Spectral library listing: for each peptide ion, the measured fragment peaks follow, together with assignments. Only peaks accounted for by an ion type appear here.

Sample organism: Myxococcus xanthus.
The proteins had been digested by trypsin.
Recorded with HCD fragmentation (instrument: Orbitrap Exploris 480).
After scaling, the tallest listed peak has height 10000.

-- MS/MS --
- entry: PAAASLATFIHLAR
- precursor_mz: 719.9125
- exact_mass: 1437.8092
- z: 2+
# MZ,RelativeIntensity,assignment
283.177,1070,a4
311.170,4257,b4
359.239,1047,y3
380.192,862,b5-H2O
398.203,1414,b5
493.276,1535,b6-H2O
496.298,1944,y4
609.383,2117,y5
635.867,825,y12^2+
636.366,911,y12^2+ isotope
683.375,720,b8
710.910,1969,p-H2O^2+
756.448,1912,y6
857.498,6405,y7
928.536,10000,y8
1041.620,4444,y9
1128.652,6576,y10
1199.680,3482,y11
1270.726,3441,y12
1341.766,861,y13
Confidence: almost certain

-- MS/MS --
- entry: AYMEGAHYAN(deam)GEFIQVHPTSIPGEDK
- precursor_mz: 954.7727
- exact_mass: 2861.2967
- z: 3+
# MZ,RelativeIntensity,assignment
262.140,3020,y2
399.152,1213,internal PGED
472.238,662,y9^2+
527.249,938,y5-H2O
531.765,927,y10-H2O^2+
540.769,1994,y10^2+
545.257,9784,y5
623.257,568,b6
654.332,553,y12^2+
721.793,828,b13^2+
722.294,845,b13^2+ isotope
732.312,956,a7
760.306,2313,b7
778.337,580,b14^2+
842.371,773,b15^2+
846.417,1286,y8
891.900,581,b16^2+
895.377,711,a8
923.371,2256,b8
934.953,1472,y17^2+
943.471,10000,y9
948.774,1190,p-H2O^3+
960.424,2259,b17^2+
970.470,1941,y18^2+
994.410,1711,b9
1052.000,1589,y19^2+
1080.530,3113,y10
1109.433,1134,b10
1110.438,1145,b10 isotope
1120.541,1639,y20^2+
1150.535,1477,b21-H2O^2+
1159.535,1452,b21^2+
1179.601,1173,y11
1295.489,1298,b12
1301.086,940,b24^2+
1307.651,758,y12
1358.605,623,b25^2+
1442.571,1574,b13
1555.635,1248,b14
1683.723,792,b15
1684.737,988,b15 isotope
1782.792,2113,b16
Confidence: almost certain